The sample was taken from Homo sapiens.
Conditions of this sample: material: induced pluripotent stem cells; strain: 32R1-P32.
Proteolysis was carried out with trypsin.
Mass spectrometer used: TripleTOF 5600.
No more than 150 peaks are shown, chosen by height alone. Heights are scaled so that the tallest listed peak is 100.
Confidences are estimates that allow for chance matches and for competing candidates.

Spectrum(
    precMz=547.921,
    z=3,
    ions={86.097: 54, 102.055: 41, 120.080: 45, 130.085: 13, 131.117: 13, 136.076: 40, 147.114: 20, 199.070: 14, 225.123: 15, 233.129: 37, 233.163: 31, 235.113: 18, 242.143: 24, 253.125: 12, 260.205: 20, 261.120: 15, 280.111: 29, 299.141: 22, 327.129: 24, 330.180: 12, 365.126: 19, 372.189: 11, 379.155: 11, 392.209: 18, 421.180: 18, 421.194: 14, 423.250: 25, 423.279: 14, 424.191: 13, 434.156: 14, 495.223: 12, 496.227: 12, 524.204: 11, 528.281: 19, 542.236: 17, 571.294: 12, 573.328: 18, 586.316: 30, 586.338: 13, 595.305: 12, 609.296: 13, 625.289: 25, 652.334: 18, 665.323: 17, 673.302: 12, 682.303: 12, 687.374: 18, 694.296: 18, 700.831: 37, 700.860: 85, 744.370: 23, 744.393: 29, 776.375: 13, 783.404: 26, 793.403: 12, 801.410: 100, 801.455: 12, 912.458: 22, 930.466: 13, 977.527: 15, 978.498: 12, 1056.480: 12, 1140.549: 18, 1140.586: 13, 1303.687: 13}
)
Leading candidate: FLC[Carbamidomethyl]FGSEGGTYYIK [firm]
PTMs: carbamidomethylation on C3; Chemical formula: C77H108N16O22S; Share of listed intensity explained: 41%; Cleavages seen: 8 of 13; Source protein: RNA-binding protein RO60 (RO60, P10155)
Interpreted peaks: [(86.10, "Imm-L/I"), (102.06, "Imm-E"), (120.08, "Imm-F"), (130.09, "y1-NH3"), (136.08, "Imm-Y"), (147.11, "y1"), (233.16, "a2"), (392.21, "y7-H2O²⁺"), (421.19, "b3"), (586.32, "y4"), (625.29, "b5"), (682.30, "y12-H2O²⁺"), (687.37, "y5"), (694.30, "b6-H2O"), (744.39, "y6"), (783.40, "y7-H2O"), (801.41, "y7"), (912.46, "y8-H2O"), (930.47, "y8"), (1056.48, "y10-H2O")]